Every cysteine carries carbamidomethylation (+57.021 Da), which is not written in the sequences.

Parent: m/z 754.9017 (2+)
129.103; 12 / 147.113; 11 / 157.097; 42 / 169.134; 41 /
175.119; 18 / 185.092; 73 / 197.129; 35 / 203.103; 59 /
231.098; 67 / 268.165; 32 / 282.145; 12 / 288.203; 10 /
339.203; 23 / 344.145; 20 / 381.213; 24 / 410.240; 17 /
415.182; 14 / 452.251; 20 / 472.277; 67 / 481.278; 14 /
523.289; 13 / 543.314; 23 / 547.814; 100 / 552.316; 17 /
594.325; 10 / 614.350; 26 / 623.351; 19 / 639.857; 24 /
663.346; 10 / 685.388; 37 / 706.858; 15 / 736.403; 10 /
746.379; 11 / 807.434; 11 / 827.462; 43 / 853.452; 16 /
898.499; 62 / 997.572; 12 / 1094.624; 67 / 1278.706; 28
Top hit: TEP[Oxidation]APVAAAAAAPVEK
Estimated confidence: fairly confident
Competing matches: none
Monoisotopic mass: 1507.7882 Da
Matched intensity: 87%
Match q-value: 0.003
Observed mass: 1507.789 Da
Labelled peaks: y1+ at 147.113 | y4+ at 472.277 | y5+ at 543.314 | y6+ at 614.350 | y7+ at 685.388 | y9+ at 827.462 | y10+ at 898.499 | y11+ at 997.572 | y12+ at 1094.624 | y12++ at 547.814 | y14+ at 1278.706 | y14++ at 639.857 | b2+ at 231.098 | b3+ at 344.145 | b4+ at 415.182 | y1-H2O+ at 129.103 | a2+ at 203.103 | int. P[Oxidation]A-CO at 157.097 | int. PV-CO at 169.134 | int. P[Oxidation]A at 185.092 | int. PV at 197.129 | int. APV at 268.165 | int. P[Oxidation]AP at 282.145 | int. APVA at 339.203 | int. P[Oxidation]APV at 381.213 | int. PVAAA at 410.240 | int. P[Oxidation]APVA at 452.251 | int. PVAAAA at 481.278 | int. P[Oxidation]APVAA at 523.289

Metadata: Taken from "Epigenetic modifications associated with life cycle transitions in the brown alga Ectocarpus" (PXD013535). Sample: Ectocarpus siliculosus. Conditions of this sample: strain: Ec32; material: histones from isolated nuclei; extract: acid-extracted histones, SDS-PAGE gel band, protease digest. The digesting enzyme was trypsin. The spectra come from Q Exactive HF-X, and fragmentation was by HCD.